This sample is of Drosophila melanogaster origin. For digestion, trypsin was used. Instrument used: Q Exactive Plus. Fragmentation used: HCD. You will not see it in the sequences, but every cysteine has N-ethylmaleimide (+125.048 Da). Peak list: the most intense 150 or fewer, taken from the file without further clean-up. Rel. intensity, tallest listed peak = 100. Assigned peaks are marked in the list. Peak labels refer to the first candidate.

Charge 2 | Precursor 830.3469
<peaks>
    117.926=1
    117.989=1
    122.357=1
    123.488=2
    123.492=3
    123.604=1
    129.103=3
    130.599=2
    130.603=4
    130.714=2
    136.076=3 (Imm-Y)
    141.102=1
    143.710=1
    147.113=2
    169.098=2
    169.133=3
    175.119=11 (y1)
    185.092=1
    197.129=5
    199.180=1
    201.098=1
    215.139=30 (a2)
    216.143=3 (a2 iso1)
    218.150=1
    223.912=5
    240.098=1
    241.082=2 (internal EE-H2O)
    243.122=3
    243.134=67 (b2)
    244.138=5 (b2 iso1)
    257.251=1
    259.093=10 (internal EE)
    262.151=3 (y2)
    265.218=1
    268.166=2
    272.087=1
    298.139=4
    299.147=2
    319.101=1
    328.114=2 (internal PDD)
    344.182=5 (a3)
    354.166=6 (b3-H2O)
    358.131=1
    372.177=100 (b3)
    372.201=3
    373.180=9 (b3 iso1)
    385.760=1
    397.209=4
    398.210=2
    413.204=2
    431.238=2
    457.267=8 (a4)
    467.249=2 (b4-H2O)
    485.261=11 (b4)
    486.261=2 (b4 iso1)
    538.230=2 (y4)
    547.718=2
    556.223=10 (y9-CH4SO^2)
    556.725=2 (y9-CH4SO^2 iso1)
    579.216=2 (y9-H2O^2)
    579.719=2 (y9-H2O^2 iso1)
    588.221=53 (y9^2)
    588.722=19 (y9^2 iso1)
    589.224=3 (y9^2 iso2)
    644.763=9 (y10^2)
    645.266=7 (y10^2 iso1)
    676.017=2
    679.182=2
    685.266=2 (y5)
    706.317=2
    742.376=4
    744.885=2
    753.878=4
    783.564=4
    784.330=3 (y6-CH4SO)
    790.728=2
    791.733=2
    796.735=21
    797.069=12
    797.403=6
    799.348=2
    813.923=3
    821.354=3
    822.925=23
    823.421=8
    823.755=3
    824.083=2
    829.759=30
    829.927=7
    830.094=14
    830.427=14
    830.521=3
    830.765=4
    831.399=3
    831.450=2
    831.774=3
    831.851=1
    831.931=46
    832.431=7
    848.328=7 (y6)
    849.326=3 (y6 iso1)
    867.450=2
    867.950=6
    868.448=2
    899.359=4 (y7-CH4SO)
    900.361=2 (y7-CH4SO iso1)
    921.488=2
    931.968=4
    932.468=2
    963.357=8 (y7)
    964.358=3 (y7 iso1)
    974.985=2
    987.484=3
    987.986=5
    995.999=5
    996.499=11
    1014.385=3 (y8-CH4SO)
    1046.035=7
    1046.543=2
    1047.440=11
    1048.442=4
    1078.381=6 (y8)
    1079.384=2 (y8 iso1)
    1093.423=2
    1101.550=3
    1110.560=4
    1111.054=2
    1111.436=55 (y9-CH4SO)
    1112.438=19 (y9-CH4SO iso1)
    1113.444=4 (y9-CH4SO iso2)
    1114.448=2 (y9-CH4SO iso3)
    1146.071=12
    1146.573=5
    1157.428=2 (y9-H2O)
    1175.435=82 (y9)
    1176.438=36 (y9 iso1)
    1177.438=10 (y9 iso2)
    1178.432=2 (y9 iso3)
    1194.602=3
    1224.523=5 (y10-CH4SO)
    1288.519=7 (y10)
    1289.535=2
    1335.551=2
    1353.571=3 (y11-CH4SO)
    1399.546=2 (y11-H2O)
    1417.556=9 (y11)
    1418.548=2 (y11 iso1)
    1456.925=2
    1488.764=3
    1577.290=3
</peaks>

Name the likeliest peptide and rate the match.
IEELPDDYM(ox)EM(ox)SR, 99%

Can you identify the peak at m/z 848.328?
mz=848.328; ion=y6; description=the last 6 residues (YMEMSR), charge 1+

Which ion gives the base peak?
That peak, m/z 372.177, is b3: the first 3 residues (IEE), charge 1+.

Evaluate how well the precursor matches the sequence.
The calculated m/z comes out at 830.3475, for an error of -0.7 ppm.

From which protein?
PDGF- and VEGF-receptor related, isoform J (Pvr, E1JHB7), residues 1391 to 1403.